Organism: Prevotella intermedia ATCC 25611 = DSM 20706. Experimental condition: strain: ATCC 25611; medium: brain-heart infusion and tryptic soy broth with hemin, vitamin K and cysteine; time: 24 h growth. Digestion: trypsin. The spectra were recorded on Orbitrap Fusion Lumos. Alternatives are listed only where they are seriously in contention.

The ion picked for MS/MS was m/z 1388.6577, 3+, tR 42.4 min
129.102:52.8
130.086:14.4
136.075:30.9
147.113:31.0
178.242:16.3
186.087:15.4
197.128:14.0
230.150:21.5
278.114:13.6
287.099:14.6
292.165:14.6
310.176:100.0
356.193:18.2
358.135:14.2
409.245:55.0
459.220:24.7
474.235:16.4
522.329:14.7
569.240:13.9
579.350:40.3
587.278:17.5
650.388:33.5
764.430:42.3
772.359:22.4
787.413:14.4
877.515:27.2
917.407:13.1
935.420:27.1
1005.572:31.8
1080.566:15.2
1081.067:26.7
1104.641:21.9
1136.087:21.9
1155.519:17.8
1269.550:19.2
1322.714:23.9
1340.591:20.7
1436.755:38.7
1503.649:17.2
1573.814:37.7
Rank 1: TKNDGAGQYGYNAYSNGDQPVYNIHNSMVQLNAGIVYK
Confidence: 99%
PTMs: none
Formula: C182H271N51O60S
Precursor error: +1.7 ppm
Explained intensity: 95%
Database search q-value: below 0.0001
Measured neutral mass: 4162.951 Da
Order taken from the database: T1-K2, N3-D4, G5-A6, G7-Q8, G10-N12, S15-Q19, P20-I24, S27-M28
What each peak is: {"129.102": "y1-H2O", "130.086": "y1-NH3", "136.075": "imm. Y", "147.113": "y1", "186.087": "int. GQ", "197.128": "int. PV", "230.150": "b2", "278.114": "int. YN", "287.099": "int. NDG", "292.165": "y2-H2O", "310.176": "y2", "356.193": "int. QLN", "358.135": "int. NDGA", "409.245": "y3", "459.220": "b4", "474.235": "int. PVYN", "522.329": "y4", "579.350": "y5", "587.278": "b6", "650.388": "y6", "764.430": "y7", "772.359": "b8", "787.413": "y14++", "877.515": "y8", "917.407": "b9-H2O", "935.420": "b9", "1005.572": "y9", "1080.566": "y19++", "1081.067": "y19++ iso1", "1104.641": "y10", "1136.087": "y20-NH3++", "1269.550": "b12", "1322.714": "y12", "1340.591": "b13", "1436.755": "y13", "1503.649": "b14", "1573.814": "y14"}